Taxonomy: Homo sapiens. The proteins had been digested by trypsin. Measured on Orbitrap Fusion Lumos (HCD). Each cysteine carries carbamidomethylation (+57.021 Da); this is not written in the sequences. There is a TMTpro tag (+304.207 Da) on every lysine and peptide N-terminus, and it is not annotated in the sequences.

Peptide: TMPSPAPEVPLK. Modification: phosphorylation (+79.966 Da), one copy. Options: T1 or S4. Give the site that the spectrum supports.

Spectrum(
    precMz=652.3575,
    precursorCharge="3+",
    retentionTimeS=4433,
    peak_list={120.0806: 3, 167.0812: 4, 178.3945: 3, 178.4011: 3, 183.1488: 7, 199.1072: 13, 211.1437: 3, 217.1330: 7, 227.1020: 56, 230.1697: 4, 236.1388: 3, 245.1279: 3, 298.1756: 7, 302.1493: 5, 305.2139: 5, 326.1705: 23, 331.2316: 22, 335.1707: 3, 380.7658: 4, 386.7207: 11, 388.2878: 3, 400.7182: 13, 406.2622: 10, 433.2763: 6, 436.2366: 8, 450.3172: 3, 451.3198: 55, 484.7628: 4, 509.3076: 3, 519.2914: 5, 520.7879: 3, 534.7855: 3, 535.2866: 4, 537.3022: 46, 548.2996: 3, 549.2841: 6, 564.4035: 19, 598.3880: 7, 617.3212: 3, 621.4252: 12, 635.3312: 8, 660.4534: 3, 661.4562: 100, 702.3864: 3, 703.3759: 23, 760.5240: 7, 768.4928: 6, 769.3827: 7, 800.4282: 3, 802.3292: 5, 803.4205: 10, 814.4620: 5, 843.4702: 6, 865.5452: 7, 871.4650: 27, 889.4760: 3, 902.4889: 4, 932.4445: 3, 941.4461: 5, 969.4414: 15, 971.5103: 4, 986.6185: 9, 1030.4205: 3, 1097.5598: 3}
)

The site is S4, and the peptide is written TMPS(ph)PAPEVPLK. The assignment to S4 agrees with b1 at 406.2622 and b2 at 537.3022, while the assignment to T1 does not.

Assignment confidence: 99%
What each peak is: PL-CO internal = 183.15 | PE-CO internal = 199.11 | PL internal = 211.14 | PE internal = 227.10 | tag ion = 305.21 | PEV internal = 326.17 | y3++ = 331.23 | y4++ = 380.77 | b1 = 406.26 | y1 = 451.32 | a2 = 509.31 | b2-H2O = 519.29 | b2 = 537.30 | y2 = 564.40 | y3 = 661.46 | b4-H3PO4 = 703.38 | y4 = 760.52 | b5-H3PO4 = 800.43 | b6-H3PO4 = 871.47 | a6 = 941.45 | b6 = 969.44 | y6 = 986.62 | b8-H3PO4 = 1097.56